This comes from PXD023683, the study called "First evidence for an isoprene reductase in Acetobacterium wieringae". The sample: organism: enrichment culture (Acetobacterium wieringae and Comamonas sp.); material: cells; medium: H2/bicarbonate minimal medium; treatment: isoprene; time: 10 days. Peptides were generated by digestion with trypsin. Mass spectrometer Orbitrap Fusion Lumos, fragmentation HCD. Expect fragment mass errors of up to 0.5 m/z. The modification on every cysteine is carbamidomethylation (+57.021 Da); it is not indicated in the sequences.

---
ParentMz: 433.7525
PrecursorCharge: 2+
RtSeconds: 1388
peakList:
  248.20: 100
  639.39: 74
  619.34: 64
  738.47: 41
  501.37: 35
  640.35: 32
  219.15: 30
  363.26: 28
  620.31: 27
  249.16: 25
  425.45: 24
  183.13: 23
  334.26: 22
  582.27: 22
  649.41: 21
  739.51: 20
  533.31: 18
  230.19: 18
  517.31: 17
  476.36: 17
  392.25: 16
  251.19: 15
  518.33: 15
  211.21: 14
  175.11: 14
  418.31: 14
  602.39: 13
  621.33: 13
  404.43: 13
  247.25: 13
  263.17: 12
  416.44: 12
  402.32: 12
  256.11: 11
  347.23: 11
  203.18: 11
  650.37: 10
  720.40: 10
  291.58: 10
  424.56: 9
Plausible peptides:
* KVYIDTK (confidence 99%)
Modified residues: none | Precursor mass error: -0.5 ppm | Matched intensity: 48% | Backbone bonds with an ion: 5 of 6 | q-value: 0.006 | Observed mass: 865.490 Da | Order taken from the database: I4-D5
Fragment assignments: 248.20 [y2] | 476.36 [y4] | 639.39 [y5] | 738.47 [y6] | 619.34 [b5] | 720.40 [b6] | 211.21 [b2-NH3] | 602.39 [b5-NH3] | 363.26 [y3 or a3] | 620.31 [b5 isotope] | 640.35 [y5 isotope] | 739.51 [y6 isotope]